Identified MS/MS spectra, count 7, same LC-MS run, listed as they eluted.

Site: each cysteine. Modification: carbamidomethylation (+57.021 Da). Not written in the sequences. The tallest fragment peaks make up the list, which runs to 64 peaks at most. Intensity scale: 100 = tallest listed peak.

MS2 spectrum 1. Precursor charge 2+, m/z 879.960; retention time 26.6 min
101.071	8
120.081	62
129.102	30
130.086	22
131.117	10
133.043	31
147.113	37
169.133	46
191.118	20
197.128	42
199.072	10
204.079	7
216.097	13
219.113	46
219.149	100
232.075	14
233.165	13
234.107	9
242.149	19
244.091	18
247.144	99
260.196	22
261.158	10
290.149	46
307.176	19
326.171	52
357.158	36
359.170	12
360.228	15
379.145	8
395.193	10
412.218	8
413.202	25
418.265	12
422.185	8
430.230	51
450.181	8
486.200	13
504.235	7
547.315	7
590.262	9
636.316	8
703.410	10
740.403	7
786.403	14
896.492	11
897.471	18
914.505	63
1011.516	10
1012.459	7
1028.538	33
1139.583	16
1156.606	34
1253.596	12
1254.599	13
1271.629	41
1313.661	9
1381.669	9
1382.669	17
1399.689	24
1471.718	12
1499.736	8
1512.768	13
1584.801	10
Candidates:
1. VFLQDQNPNRESALK (prob. 99%)
Calculated mass: 1757.9060 Da
Matched intensity: 58%
Fragment matches: y1 at 147.113, y2 at 260.196, y4 at 418.265, y5 at 547.315, y6 at 703.410, y8 at 914.505, y9 at 1028.538, y10 at 1156.606, y11 at 1271.629, y11^2 at 636.316, y12 at 1399.689, y13 at 1512.768, b2 at 247.144, b3 at 360.228, b13 at 1499.736, y1-H2O at 129.102, y1-NH3 at 130.086, y8-H2O at 896.492, y8-NH3 at 897.471, y9-NH3 at 1011.516, y10-NH3 at 1139.583, y11-NH3 at 1254.599, y12-H2O at 1381.669, y12-NH3 at 1382.669, a2 at 219.149, a13 at 1471.718, QD-CO internal at 216.097, FL-CO internal at 233.165, LQ internal at 242.149, QD internal at 244.091, FL internal at 261.158, Imm-Q at 101.071, Imm-F at 120.081

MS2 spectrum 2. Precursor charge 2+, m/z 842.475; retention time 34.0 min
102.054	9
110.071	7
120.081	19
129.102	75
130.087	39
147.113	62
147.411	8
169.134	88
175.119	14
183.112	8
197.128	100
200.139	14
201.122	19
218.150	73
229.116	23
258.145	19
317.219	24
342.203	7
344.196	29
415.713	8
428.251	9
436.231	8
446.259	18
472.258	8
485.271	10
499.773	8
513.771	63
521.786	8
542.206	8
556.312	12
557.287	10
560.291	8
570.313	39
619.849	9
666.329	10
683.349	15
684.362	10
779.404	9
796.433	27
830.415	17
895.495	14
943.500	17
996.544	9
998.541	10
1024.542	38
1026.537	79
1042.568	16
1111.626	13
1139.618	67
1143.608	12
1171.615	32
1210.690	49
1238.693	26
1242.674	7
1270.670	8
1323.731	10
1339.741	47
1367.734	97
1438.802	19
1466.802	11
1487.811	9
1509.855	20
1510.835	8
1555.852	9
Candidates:
1. PVFPARQTELVEVAK (prob. 99%)
Calculated mass: 1682.9356 Da
Matched intensity: 75%
Fragment matches: y1 at 147.113, y2 at 218.150, y3 at 317.219, y4 at 446.259, y13 at 1487.811, b2 at 197.128, b3 at 344.196, b9 at 1026.537, b9^2 at 513.771, b10 at 1139.618, b10^2 at 570.313, b11 at 1238.693, b11^2 at 619.849, b12 at 1367.734, b12^2 at 684.362, b13 at 1466.802, y1-H2O at 129.102, y1-NH3 at 130.087, y2-H2O at 200.139, y2-NH3 at 201.122, y4-H2O at 428.251, y9-H2O at 998.541, y9-H2O^2 at 499.773, y12-NH3 at 1323.731, a2 at 169.134, a10 at 1111.626, a11 at 1210.690, a12 at 1339.741, a13 at 1438.802, VE internal at 229.116, ELV internal at 342.203, PARQTE internal at 683.349, Imm-E at 102.054, Imm-F at 120.081

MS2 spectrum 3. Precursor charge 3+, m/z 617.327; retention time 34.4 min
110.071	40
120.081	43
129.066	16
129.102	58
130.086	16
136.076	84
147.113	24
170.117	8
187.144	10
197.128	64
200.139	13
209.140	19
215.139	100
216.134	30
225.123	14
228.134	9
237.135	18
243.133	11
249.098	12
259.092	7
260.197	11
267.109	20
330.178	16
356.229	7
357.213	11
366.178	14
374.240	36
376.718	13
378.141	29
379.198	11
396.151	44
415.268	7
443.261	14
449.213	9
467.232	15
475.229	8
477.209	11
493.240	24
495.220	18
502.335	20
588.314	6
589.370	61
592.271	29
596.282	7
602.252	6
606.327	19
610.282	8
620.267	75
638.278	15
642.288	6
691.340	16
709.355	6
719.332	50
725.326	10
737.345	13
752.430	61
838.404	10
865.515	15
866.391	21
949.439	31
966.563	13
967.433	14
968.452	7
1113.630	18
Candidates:
1. EIEEHVFTLYSKNIK (prob. 99%)
Calculated mass: 1848.9622 Da
Matched intensity: 77%
Fragment matches: y1 at 147.113, y2 at 260.197, y3 at 374.240, y4 at 502.335, y5 at 589.370, y6 at 752.430, y6^2 at 376.718, y7 at 865.515, y8 at 966.563, y9 at 1113.630, b2 at 243.133, b5 at 638.278, b6 at 737.345, b8^2 at 493.240, y1-H2O at 129.102, y1-NH3 at 130.086, y3-H2O at 356.229, y3-NH3 at 357.213, b2-H2O at 225.123, b5-H2O at 620.267, b6-H2O at 719.332, a2 at 215.139, a5 at 610.282, a6 at 709.355, NI-CO internal at 200.139, HV-CO internal at 209.140, SK internal at 216.134, NI internal at 228.134, HV internal at 237.135, EH-H2O internal at 249.098, EE internal at 259.092, EH internal at 267.109, SKN internal at 330.178, EHV internal at 366.178, EEH-H2O internal at 378.141, YSK internal at 379.198, EEH internal at 396.151, SKNI internal at 443.261, EEHV internal at 495.220, Imm-H at 110.071, Imm-F at 120.081, Imm-Y at 136.076

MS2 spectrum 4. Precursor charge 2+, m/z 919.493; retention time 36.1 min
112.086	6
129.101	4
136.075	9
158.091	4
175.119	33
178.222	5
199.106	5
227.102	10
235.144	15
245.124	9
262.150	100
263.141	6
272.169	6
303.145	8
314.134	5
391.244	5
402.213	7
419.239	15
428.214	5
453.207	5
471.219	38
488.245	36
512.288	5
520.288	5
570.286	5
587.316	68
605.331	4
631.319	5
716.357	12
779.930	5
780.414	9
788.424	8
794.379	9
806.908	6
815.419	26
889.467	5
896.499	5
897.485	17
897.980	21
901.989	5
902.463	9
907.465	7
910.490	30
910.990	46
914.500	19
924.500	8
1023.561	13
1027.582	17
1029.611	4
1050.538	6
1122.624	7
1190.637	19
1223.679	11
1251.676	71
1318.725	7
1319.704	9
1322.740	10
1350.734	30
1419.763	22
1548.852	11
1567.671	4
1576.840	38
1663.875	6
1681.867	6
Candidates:
1. VYRTQYLVVEVPESR (prob. 99%)
Calculated mass: 1836.9734 Da
Matched intensity: 88%
Fragment matches: y1 at 175.119, y2 at 262.150, y4 at 488.245, y5 at 587.316, y6 at 716.357, y7 at 815.419, y8 at 914.500, y9 at 1027.582, y10 at 1190.637, y11 at 1318.725, y12 at 1419.763, y13^2 at 788.424, b2 at 263.141, b3 at 419.239, b4 at 520.288, b7 at 924.500, b8 at 1023.561, b8^2 at 512.288, b9 at 1122.624, b10 at 1251.676, b11 at 1350.734, b13 at 1576.840, b14 at 1663.875, y1-NH3 at 158.091, y4-NH3 at 471.219, y5-NH3 at 570.286, y8-H2O at 896.499, y8-NH3 at 897.485, b2-H2O at 245.124, b3-NH3 at 402.213, b5-NH3 at 631.319, b6-NH3 at 794.379, b7-NH3 at 907.465, b13-H2O^2 at 779.930, b13-NH3^2 at 780.414, a2 at 235.144, a3 at 391.244, a10 at 1223.679, a11 at 1322.740, a13 at 1548.852, precursor-H2O^2 at 910.490, precursor-NH3^2 at 910.990, PE-CO internal at 199.106, PE internal at 227.102, PES internal at 314.134, Imm-R-NH3 at 112.086, Imm-Y at 136.075

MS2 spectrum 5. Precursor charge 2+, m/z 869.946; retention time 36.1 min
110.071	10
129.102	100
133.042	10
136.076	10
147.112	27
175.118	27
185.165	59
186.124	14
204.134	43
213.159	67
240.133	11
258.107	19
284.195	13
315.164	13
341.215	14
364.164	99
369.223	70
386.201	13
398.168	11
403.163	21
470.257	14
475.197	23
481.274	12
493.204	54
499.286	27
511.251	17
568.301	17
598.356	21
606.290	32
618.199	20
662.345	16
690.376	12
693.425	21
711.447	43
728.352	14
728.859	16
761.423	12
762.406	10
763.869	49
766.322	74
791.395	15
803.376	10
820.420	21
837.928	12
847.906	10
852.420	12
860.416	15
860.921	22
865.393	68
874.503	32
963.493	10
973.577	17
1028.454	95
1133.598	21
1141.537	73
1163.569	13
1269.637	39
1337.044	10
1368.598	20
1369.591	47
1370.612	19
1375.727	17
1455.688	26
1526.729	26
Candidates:
1. VLAGEKLYVCIECGK (prob. 99%)
Calculated mass: 1737.8794 Da
Matched intensity: 73%
Fragment matches: y1 at 147.112, y2 at 204.134, y3 at 364.164, y4 at 493.204, y5 at 606.290, y6 at 766.322, y7 at 865.393, y8 at 1028.454, y9 at 1141.537, y10 at 1269.637, y12 at 1455.688, y12^2 at 728.352, y13 at 1526.729, y13^2 at 763.869, y14^2 at 820.420, b2 at 213.159, b3 at 284.195, b4 at 341.215, b5 at 470.257, b6 at 598.356, b7 at 711.447, b8 at 874.503, b9 at 973.577, b10 at 1133.598, b12 at 1375.727, y1-H2O at 129.102, y2-H2O at 186.124, y4-H2O at 475.197, b7-H2O at 693.425, a2 at 185.165, AGE internal at 258.107, GEK internal at 315.164, AGEK internal at 386.201, CIE internal at 403.163, Imm-C(cam) at 133.042, Imm-Y at 136.076, y12^2 iso1 at 728.859

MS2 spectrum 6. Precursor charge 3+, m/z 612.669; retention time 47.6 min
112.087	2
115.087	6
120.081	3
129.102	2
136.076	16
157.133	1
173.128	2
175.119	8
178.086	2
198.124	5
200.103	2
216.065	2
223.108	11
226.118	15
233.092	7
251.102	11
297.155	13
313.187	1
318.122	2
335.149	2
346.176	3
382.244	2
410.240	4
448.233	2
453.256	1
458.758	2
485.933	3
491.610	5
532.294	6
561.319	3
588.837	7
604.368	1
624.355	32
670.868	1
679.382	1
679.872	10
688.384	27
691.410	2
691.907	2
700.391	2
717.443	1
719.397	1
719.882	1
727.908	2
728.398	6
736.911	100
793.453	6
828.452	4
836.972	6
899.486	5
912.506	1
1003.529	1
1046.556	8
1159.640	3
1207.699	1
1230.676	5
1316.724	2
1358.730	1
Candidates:
1. YSIPQAIFAQRILCR (prob. 99%)
Calculated mass: 1834.9876 Da
Matched intensity: 89%
Fragment matches: y1 at 175.119, y2 at 335.149, y3 at 448.233, y4 at 561.319, y7^2 at 458.758, y8^2 at 532.294, y9^2 at 588.837, y10^2 at 624.355, y11^2 at 688.384, y12^2 at 736.911, y12^3 at 491.610, y13^2 at 793.453, y14^2 at 836.972, b2 at 251.102, y2-NH3 at 318.122, y5-NH3 at 700.391, y6-NH3 at 828.452, y7-NH3 at 899.486, y8-NH3 at 1046.556, y9-NH3 at 1159.640, y10-NH3 at 1230.676, y11-NH3 at 1358.730, y11-NH3^2 at 679.872, y12-NH3^2 at 728.398, b2-H2O at 233.092, b3-H2O at 346.176, a2 at 223.108, PQ-CO internal at 198.124, QA internal at 200.103, PQ internal at 226.118, PQA internal at 297.155, QAI internal at 313.187, IPQA internal at 410.240, Imm-R-NH3 at 112.087, Imm-F at 120.081, Imm-Y at 136.076

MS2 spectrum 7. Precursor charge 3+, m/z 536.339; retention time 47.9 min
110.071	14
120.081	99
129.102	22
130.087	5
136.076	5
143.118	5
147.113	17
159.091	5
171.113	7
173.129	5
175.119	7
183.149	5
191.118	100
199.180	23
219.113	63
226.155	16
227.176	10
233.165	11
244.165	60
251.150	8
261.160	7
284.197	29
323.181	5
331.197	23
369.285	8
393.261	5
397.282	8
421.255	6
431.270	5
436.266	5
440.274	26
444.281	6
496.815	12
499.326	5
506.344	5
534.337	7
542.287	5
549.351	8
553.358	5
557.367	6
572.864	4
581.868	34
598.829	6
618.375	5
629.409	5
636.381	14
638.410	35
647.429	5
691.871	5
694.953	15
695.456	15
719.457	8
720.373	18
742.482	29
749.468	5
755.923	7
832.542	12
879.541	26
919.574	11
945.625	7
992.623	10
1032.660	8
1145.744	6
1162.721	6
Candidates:
1. AFLLGLLHGKILSPK (prob. 99%)
Calculated mass: 1605.9970 Da
Matched intensity: 81%
Fragment matches: y1 at 147.113, y2 at 244.165, y3 at 331.197, y4 at 444.281, y5 at 557.367, y7 at 742.482, y8 at 879.541, y8^2 at 440.274, y9 at 992.623, y9^2 at 496.815, y10^2 at 553.358, y11 at 1162.721, y11^2 at 581.868, y12^2 at 638.410, y13^2 at 694.953, b2 at 219.113, y1-H2O at 129.102, y1-NH3 at 130.087, y2-H2O at 226.155, y8-H2O^2 at 431.270, y11-H2O^2 at 572.864, y12-H2O^2 at 629.409, a2 at 191.118, LG-CO internal at 143.118, LG internal at 171.113, LL-CO internal at 199.180, LL internal at 227.176, FL-CO internal at 233.165, LH internal at 251.150, FL internal at 261.160, LLG internal at 284.197, HGK internal at 323.181, LLGL internal at 397.282, GLLH internal at 421.255, LHGK internal at 436.266, Imm-H at 110.071, Imm-F at 120.081, y13^2 iso1 at 695.456

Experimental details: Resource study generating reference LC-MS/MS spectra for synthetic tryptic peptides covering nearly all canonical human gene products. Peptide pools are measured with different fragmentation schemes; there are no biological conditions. The sample: run type: standard. Ion dissociation was performed by HCD. These are synthetic peptides, not a digest.